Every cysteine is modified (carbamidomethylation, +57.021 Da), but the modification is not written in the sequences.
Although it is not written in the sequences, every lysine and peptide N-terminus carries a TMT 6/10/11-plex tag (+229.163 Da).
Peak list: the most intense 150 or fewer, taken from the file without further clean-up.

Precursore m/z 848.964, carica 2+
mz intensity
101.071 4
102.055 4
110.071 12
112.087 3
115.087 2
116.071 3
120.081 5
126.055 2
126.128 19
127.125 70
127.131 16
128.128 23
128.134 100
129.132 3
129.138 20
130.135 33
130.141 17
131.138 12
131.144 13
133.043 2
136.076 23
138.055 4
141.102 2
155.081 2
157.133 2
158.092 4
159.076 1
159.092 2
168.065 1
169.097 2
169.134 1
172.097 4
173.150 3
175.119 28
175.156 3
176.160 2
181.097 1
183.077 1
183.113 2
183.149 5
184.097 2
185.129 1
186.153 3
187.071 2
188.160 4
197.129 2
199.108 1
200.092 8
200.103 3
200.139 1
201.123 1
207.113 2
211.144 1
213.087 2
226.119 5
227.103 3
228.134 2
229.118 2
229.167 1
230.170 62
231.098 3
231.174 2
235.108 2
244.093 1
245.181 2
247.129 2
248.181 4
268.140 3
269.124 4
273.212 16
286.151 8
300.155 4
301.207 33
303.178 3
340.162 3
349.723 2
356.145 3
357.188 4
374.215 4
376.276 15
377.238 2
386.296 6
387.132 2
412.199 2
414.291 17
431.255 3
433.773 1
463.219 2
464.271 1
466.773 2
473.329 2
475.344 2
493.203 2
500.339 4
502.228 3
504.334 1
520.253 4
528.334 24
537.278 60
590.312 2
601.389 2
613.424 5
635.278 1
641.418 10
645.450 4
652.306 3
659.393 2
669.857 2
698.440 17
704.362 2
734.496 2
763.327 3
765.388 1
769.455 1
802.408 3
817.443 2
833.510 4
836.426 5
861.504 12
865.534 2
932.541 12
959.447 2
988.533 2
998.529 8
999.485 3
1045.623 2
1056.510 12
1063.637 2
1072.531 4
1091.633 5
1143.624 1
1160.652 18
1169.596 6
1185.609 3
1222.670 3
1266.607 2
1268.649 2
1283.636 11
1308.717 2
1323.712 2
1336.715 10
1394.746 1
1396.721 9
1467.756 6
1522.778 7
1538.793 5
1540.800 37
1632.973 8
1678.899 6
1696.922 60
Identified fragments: y1 = 175.12, y2 = 303.18, y3 = 374.22, y4 = 537.28, y5 = 652.31, y6 = 765.39, y7 = 836.43, y8 = 999.49, y9 = 1056.51, y10 = 1169.60, y11 = 1283.64, y12 = 1396.72, b1 = 301.21, b2 = 414.29, b3 = 528.33, b4 = 641.42, b5 = 698.44, b6 = 861.50, b7 = 932.54, b8 = 1045.62, b9 = 1160.65, b10 = 1323.71, b11 = 1394.75, y1-NH3 = 158.09, y2-NH3 = 286.15, y3-NH3 = 357.19, y4-NH3 = 520.25, y5-NH3 = 635.28, y11-NH3 = 1266.61, b9-NH3 = 1143.62, a1 = 273.21, a2 = 386.30, a3 = 500.34, a4 = 613.42, a6 = 833.51, precursor = 1696.92, internal AL-CO = 157.13, internal AL = 185.13, internal AQ = 200.10, internal LN-CO = 200.14, internal LD-CO = 201.12, internal YA-CO = 207.11, internal LN = 228.13, internal LD = 229.12, internal YA = 235.11, internal ALD = 300.16, internal YALD = 463.22, imm Q = 101.07, imm R-NH3 = 112.09, imm Y = 136.08, intact tag = 230.17, reporter ion = 126.13, reporter ion = 127.13, reporter ion = 127.13, reporter ion = 128.13, reporter ion = 128.13, reporter ion = 129.13, reporter ion = 129.14, reporter ion = 130.14, reporter ion = 130.14, reporter ion = 131.14, reporter ion = 131.14, intact tag isotope = 231.17
Top hit: ALNLGYALDYAQR
Confidence: confident
Alternative assignments: none close
PTMs: only the fixed ones | Molecular formula: C74[13C]4H122N19[15N]O22 | Monoisotopic mass: 1695.9147 Da | Bonds covered: 12 of 12 | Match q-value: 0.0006 | Protein: Collagen alpha-3(VI) chain (COL6A3, P12111) | Species: Homo sapiens | Measured neutral mass: 1695.913 Da | Residues whose order the peaks leave open: none

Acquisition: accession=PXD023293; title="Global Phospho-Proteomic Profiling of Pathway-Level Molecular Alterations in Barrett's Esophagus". The sample was sourced from Homo sapiens. Sample details: material: esophageal biopsy; multiplexed: Barrett's esophagus, paired adjacent normal and non-Barrett's control biopsies. Peptides were generated by digestion with trypsin. The peptides were measured on Q Exactive HF-X. These are deconvoluted peaks, so an ion of higher charge, the precursor included, can appear at its 1+ m/z.